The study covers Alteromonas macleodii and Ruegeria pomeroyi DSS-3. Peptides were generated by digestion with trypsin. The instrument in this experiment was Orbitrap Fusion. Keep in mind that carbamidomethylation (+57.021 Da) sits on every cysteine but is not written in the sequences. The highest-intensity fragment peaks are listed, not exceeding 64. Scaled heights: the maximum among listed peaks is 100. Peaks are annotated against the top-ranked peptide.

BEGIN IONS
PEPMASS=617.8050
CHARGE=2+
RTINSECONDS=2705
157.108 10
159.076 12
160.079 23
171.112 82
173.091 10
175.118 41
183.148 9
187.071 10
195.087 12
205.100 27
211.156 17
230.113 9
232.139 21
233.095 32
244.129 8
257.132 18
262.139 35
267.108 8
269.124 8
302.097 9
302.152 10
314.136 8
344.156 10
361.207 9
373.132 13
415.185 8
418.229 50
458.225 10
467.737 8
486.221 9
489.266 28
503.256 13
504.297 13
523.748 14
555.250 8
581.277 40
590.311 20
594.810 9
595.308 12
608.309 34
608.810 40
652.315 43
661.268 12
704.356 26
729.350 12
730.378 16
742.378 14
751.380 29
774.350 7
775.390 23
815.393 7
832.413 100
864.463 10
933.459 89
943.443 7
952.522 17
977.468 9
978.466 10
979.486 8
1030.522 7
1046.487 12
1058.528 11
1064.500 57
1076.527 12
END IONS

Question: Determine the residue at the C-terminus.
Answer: Lysine, K.

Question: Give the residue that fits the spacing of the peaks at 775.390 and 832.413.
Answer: A gap of 57.023 fits glycine (G), residue mass 57.021.

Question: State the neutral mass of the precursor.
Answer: In daltons, 1233.595, from (m/z − 1.00728) × 2.

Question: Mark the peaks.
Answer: 832.413 [y9], 933.459 [y10], 171.112 [b2], 1064.500 [y11], 418.229 [y4], 262.139 [y2], 233.095 [int. MT], 489.266 [y5], 205.100 [int. MT-CO], 704.356 [y7], 775.390 [y8], 590.311 [y6], 523.748 [y11-H2O²⁺], 159.076 [int. TG], 1046.487 [y11-H2O], 458.225 [y10-H2O²⁺], 344.156 [int. TGAN], 302.152 [b3], 173.091 [int. TA], 230.113 [int. TGA], 361.207 [y3], 244.129 [y2-H2O], 815.393 [y9-NH3]

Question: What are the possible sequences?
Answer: AVMTGANTAGVDK
Chance of being right: 99%
Probably mixed in: ADADLVAPHDGR [z=2] - 175.118 [y1], 187.071 [b2], 232.139 [y2], 373.132 [b4], 486.221 [b5], 581.277 [y5], 652.315 [y6], 751.380 [y7], 864.463 [y8], 979.486 [y9]